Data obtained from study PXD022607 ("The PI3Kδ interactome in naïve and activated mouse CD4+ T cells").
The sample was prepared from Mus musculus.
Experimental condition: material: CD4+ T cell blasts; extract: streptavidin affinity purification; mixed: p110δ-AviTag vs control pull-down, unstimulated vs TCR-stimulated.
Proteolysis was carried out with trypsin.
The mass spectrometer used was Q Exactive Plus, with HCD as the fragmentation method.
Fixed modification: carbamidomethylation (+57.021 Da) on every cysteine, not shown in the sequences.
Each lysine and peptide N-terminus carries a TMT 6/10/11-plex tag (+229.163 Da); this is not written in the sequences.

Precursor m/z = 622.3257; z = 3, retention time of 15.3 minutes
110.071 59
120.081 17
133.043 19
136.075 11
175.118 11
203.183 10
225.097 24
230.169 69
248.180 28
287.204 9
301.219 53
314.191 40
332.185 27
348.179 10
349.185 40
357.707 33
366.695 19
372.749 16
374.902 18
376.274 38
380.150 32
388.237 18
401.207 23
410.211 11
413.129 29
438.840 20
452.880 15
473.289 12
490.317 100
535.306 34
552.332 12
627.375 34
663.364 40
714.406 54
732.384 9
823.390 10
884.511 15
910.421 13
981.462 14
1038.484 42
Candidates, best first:
#1 TGFQCSAGISHNK [99%]
Modifications: only the fixed ones
Theoretical neutral mass: 1863.9667 Da
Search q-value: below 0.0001
Neutral mass: 1863.955 Da
Residues the ladder does not order: T1-G2
Ion assignments: y2+ at 490.317, cleaved tag at 230.169, imm. H at 110.071, y4+ at 714.406, b8+ at 1038.484, b4+ at 663.364, y3++ at 314.191, y1+ at 376.274, b3+ at 535.306, y3+ at 627.375, y4++ at 357.707, internal-SH at 225.097, imm. C(cam) at 133.043, b2+ at 388.237, imm. F at 120.081, y6+ at 884.511, b7+ at 981.462, b6+ at 910.421, y2-NH3+ at 473.289, b5+ at 823.390